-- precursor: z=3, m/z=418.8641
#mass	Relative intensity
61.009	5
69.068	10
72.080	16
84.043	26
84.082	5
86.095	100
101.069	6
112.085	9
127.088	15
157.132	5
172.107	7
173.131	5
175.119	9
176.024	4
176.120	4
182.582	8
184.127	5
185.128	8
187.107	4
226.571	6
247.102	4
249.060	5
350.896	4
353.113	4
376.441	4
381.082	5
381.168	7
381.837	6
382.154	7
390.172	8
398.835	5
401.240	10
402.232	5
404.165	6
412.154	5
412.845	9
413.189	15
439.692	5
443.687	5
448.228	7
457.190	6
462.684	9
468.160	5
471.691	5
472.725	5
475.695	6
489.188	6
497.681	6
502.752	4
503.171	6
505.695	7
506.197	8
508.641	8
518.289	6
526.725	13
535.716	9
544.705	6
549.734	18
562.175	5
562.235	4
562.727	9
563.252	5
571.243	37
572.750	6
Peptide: IAQEVNNAMAR + a potassium ion in place of a proton (+37.956 Da) (site open) [80%] or something else [20%]
Observed mass: 1253.570 Da
Fragment ions: {"imm V": 72.080, "imm Q-NH3": 84.043, "imm L/I": 86.095, "imm Q": 101.069, "imm R-NH3": 112.085, "a2": 157.132, "y1": 175.119, "b2": 185.128, "parent-NH3^3": 413.189, "y4": 448.228, "y8-H2O^2": 462.684, "y8^2": 471.691, "y9-H2O^2": 526.725, "y9^2": 535.716, "b5-NH3": 562.235, "y10-NH3^2": 562.727, "y10^2": 571.243}

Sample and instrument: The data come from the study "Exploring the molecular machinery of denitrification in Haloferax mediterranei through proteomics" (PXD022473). Species of origin: Haloferax mediterranei ATCC 33500. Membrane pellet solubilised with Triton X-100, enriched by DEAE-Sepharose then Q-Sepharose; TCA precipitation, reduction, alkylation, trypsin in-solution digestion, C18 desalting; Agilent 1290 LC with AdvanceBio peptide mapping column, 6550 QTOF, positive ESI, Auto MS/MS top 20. Proteolysis: trypsin. Method used for fragmentation: CID.